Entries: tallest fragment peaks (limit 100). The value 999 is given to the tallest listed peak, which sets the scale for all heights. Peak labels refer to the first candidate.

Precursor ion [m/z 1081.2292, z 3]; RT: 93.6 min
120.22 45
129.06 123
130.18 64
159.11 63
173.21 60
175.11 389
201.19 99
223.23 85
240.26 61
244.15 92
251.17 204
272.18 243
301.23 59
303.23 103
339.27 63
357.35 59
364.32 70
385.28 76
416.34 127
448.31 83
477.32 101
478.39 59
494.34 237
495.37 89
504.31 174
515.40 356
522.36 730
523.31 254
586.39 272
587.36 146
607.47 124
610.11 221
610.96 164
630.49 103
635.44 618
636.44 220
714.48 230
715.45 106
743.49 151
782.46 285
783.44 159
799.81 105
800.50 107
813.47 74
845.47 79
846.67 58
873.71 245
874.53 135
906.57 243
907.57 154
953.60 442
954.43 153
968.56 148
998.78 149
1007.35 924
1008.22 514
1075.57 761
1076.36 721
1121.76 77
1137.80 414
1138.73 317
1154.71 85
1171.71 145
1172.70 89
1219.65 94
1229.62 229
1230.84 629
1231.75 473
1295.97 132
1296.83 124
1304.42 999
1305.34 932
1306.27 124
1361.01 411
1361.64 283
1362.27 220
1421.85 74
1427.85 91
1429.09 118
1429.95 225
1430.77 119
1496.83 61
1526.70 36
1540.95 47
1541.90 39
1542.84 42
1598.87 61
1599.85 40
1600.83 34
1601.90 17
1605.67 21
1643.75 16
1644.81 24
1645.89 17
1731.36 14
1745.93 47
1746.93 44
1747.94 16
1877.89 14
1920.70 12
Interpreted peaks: Imm-F (120.22), Imm-W (159.11), a2 (173.21), y1 (175.11), b2 (201.19), a3 (244.15), b3 (272.18), y2 (303.23), b4 (385.28), y3 (416.34), a5 (494.34), b5-18 (504.31), y4 (515.40), b5 or y8^2 (522.36), y9^2 (586.39), y5 (630.49), b6 (635.44), b6 isotope (636.44), y11^2 (714.48), y6 (743.49), b7 (782.46), b7 isotope (783.44), y13^2 (799.81), b14-18^2 (813.47), y14^2 (873.71), y7 (906.57), y7 isotope (907.57), y23^3 (953.60), b8 (968.56), y17^2 (1007.35), precursor-18^3 (1075.57), y19^2 (1137.80), y9-17 (1154.71), y9 (1171.71), y9 isotope (1172.70), b10 (1229.62), y20^2 (1230.84), y21^2 (1304.42), y22^2 (1361.01), y11 (1427.85), y23^2 (1429.09), b13 (1496.83), y13 (1598.87), y13 isotope (1599.85), b14 (1643.75), y14 (1745.93), y14 isotope (1746.93)
Best candidate: EAALHIFWNFPGIFGNQQQHYLDVIKR
Probability: 0.99
Other possibilities: -
Formula: C153H221N41O38; Calculated mass: 3240.6621 Da; Precursor error: +1.1 ppm; Intensity explained: 60%; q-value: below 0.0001; From protein: Importin-5 (IPO5, O00410); Location: 149-175; Taxon: Homo sapiens

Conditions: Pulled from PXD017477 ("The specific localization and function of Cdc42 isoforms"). The sample analysed here came from Homo sapiens. Experimental condition: strain: HEK; material: cell lysate; extract: GFP-Trap immunoprecipitation, on-bead trypsin/LysC digest; time: 2 days after transfection. Protease for the digest: trypsin. The mass spectrometer used was Orbitrap Fusion, with HCD as the fragmentation method. Fragment tolerance: 0.5 m/z.